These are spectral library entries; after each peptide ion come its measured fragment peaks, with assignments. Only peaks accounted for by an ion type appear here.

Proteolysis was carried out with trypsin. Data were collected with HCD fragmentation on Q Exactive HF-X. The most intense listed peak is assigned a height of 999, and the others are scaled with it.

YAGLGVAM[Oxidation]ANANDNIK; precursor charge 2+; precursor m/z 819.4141
129.104 164 y1-18
130.088 70 y1-17
136.078 319 imm Y
147.115 182 y1
207.116 269 a2
228.138 169 internal-NI
235.111 383 b2
242.154 107 internal-AGL
260.200 86 y2
292.133 999 b3
299.176 174 internal-AGLG
327.208 80 internal-GLGV
374.245 113 y3
377.224 435 a4
405.218 92 b4
434.246 219 a5
462.240 192 b5
489.272 99 y4
539.263 77 y10^2
561.312 125 b6
603.320 168 y5
673.844 65 y13^2
674.355 207 y6
702.363 111 y14^2
810.414 76 parent-18^2
859.439 429 y8
942.480 183 y9-64
1006.477 398 y9
1013.515 429 y10-64
1077.515 899 y10
1112.578 78 y11-64
1169.605 242 y12-64
1176.587 149 y11
1233.608 491 y12
Estimated confidence: 99%

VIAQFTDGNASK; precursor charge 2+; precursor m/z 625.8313
101.073 66 imm Q
129.104 180 y1-18
130.088 63 y1-17
147.115 200 y1
185.168 999 a2
213.163 579 b2
216.138 169 y2-18
234.148 468 y2
284.200 111 b3
305.187 81 y3
475.230 81 y9-18^2
476.253 182 y5
567.781 513 y11-17^2
591.280 113 y6
692.330 265 y7
839.401 516 y8
950.434 127 y9-17
967.463 119 y9
1038.499 629 y10
Estimated confidence: 99%

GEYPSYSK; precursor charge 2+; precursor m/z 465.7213
102.057 61 imm E
129.104 240 y1-18
130.088 90 y1-17
136.078 999 imm Y
147.115 173 y1
159.079 252 a2
187.074 193 b2
234.149 57 y2
291.154 127 y5^2
372.688 46 y6^2
397.214 89 y3
484.248 92 y4
581.302 494 y5
744.367 181 y6
Estimated confidence: 99%

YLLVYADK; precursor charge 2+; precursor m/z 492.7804
129.104 173 y1-18
130.089 62 y1-17
136.078 999 imm Y
147.115 148 y1
185.168 138 internal-LV-28
213.163 102 internal-LV
249.164 826 a2
262.143 185 y2
277.159 278 b2
333.182 160 y3
350.139 83 internal-YAD
376.229 69 internal-LVY
496.247 310 y4
595.317 229 y5
708.403 574 y6
821.487 112 y7
Estimated confidence: 99%

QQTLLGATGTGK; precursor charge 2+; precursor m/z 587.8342
101.073 193 a1
129.104 334 y1-18
130.088 94 y1-17
147.115 177 y1
186.126 69 y2-18
204.137 447 y2
239.117 155 b2-18
240.101 244 b2-17
257.127 141 b2
305.186 82 y3
340.164 90 b3-18
341.150 535 b3-17
362.209 152 y4
453.252 74 b4-18
454.235 258 b4-17
463.259 155 y5
534.297 95 y6
578.828 992 parent-18^2
591.319 999 y7
704.404 625 y8
817.486 237 y9
918.542 369 y10
Estimated confidence: 99%